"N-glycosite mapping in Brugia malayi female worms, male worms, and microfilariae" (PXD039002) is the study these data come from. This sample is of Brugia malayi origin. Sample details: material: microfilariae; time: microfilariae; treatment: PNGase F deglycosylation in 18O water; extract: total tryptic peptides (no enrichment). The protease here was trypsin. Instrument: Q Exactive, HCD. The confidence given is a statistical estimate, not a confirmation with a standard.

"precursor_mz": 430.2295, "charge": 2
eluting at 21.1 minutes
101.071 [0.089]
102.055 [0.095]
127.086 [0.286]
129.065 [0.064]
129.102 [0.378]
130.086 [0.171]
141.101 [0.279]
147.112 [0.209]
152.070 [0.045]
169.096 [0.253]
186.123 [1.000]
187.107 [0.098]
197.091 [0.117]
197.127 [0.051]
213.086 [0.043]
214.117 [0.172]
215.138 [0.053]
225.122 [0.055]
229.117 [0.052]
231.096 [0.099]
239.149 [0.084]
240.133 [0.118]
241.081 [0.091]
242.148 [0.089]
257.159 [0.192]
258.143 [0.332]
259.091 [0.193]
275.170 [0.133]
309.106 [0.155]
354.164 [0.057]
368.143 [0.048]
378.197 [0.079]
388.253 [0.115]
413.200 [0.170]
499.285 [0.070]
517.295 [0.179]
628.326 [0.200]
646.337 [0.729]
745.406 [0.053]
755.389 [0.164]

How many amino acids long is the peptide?
Its length is 7 residues.

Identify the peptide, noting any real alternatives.
NVEEIQK, very high

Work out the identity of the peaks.
Imm-Q 101.07; Imm-E 102.06; y1-H2O 129.10; y1-NH3 130.09; y1 147.11; a2 186.12; b2-NH3 197.09; b2 214.12; VE internal 229.12; EE-CO internal 231.10; EE-H2O internal 241.08; IQ internal 242.15; y2-H2O 257.16; y2-NH3 258.14; EE internal 259.09; y2 275.17; y3 388.25; y4-H2O 499.29; y4 517.30; y5-H2O 628.33; y5 646.34; y6 745.41

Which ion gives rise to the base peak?
Identity of m/z 186.123: a2 - the first 2 residues (NV), charge 1+, minus CO.